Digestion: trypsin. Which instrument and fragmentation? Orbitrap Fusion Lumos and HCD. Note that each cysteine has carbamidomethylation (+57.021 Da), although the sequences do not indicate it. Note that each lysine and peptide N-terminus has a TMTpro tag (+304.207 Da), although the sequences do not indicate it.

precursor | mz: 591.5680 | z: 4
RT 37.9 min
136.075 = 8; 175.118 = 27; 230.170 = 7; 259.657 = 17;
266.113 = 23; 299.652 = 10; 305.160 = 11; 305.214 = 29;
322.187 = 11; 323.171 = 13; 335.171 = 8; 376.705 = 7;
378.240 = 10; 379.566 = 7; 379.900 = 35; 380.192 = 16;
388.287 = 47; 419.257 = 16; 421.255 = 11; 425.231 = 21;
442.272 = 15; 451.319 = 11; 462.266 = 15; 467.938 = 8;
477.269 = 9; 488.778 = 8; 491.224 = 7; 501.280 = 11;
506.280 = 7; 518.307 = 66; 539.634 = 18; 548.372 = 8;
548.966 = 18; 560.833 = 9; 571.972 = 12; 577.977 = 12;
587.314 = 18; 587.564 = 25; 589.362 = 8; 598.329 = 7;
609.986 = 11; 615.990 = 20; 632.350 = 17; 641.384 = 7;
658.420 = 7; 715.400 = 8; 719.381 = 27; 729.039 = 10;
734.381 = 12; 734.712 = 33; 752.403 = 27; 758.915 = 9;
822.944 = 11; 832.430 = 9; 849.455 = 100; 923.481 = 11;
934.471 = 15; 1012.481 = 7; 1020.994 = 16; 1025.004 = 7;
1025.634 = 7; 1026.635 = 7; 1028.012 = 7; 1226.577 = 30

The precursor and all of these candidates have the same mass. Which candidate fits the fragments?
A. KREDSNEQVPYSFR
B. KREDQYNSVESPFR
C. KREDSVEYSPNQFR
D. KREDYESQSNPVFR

D = KREDYESQSNPVFR. b and y ions that find a matching peak: 5 for A, 6 for B, 4 for C and 19 for D.

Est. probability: 99%
Identified fragments: 518.307 is y4, 379.900 is b4+++, 1226.577 is y10, 305.214 is cleaved tag, 719.381 is y6, 175.118 is y1, 587.564 is precursor-NH3++++ 13C, 615.990 is b10+++, 587.314 is precursor-NH3++++, 548.966 is b8+++, 632.350 is y5, 259.657 is y4++, 934.471 is y8, 577.977 is b9+++, 421.255 is y3, 305.160 is y2-NH3, 322.187 is y2, 923.481 is b10++, 501.280 is y4-NH3, 822.944 is b8++, 758.915 is b7++, 560.833 is b4-NH3++, 477.269 is b6+++, 715.400 is b6++, 136.075 is Imm-Y, 506.280 is b7+++